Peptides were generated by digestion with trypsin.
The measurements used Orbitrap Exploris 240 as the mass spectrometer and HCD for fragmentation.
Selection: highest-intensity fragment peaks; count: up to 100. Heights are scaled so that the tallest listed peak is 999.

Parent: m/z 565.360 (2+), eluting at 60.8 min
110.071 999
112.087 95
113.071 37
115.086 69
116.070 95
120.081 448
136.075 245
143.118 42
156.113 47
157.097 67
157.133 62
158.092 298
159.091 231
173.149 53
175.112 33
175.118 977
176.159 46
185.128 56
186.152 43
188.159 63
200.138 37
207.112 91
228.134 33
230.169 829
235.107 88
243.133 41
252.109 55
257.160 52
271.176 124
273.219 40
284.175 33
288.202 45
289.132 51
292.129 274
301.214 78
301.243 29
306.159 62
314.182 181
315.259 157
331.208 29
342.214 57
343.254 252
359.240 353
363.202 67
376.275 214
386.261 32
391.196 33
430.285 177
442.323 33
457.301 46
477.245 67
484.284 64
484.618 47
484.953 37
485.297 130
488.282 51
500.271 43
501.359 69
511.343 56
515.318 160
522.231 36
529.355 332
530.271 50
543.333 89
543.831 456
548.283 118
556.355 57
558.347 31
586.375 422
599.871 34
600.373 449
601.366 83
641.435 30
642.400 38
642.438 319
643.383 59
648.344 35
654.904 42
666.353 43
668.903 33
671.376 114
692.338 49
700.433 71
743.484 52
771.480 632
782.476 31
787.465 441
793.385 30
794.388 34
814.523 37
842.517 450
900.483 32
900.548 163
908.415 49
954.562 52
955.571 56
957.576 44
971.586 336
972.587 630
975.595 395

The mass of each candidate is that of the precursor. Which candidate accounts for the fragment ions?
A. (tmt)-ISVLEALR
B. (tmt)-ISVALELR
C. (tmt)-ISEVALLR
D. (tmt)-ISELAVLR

A - (tmt)-ISVLEALR.

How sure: secure
What each peak is:
112.087	imm. R-NH3
158.092	y1-NH3
175.118	y1
230.169	whole tag
271.176	y2-NH3
288.202	y2
315.259	a1
342.214	y3-NH3
343.254	b1
359.240	y3
430.285	b2
488.282	y4
501.359	a3
511.343	b3-H2O
529.355	b3
556.355	precursor-H2O^2+
601.366	y5
642.438	b4
700.433	y6
743.484	a5
771.480	b5
787.465	y7
814.523	a6
842.517	b6